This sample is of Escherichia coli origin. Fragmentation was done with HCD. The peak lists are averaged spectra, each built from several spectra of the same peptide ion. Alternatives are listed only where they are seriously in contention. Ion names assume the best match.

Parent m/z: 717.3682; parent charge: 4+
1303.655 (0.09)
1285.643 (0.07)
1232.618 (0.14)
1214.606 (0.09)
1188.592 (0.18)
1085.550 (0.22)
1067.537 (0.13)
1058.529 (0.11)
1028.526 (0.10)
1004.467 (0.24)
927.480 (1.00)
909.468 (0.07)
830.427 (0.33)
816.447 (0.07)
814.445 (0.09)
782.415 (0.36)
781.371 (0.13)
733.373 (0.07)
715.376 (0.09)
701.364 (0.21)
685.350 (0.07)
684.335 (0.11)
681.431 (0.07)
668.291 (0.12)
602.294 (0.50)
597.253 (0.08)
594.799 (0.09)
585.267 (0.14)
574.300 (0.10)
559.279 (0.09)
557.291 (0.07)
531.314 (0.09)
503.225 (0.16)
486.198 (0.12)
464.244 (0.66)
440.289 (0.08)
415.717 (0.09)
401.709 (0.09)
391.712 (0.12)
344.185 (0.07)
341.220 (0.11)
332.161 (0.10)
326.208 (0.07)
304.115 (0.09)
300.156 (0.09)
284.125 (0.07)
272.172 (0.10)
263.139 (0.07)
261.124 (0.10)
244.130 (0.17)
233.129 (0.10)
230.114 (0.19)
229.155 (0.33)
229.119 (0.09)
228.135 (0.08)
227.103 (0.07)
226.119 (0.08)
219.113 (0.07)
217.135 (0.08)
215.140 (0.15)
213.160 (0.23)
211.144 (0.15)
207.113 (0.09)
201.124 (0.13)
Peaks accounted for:
y5: 531.314
y7 +SD: 733.373
y8 +P: 830.427
y8²⁺: 415.717
y9 +P: 927.480
y9²⁺: 464.244
y10 +T: 1028.526
y11 +G: 1085.550
y12 +F: 1232.618
y13 +A: 1303.655
b2 +VI: 213.160
b7: 715.376
b8 +V: 814.445
y9-H2O: 909.468
y11-H2O: 1067.537
y12-H2O: 1214.606
y13-H2O: 1285.643
y24-H2O²⁺: 1188.592
internal DIA: 300.156
internal TSD: 304.115
internal PYA: 332.161
internal PYAGN: 503.225
internal PPSDAE: 597.253
internal PYAGNV: 602.294
What it could be: {"VIPYAGNVVTSDIAYAFGTPPSDAEAIK": "90%"}
Modifications: none | Molecular formula: C131H200N30O42 | Calculated monoisotopic mass: 2865.4436 Da | Share of listed intensity explained: 50% | Bonds covered: 11 of 27 | Source protein: Cell division protein FtsA (ftsA, P0ABH0) | Taxon: Escherichia coli | Residues whose order the peaks leave open: V1-I2, P3-N7, V9-Y15, S22-D23, A24-K28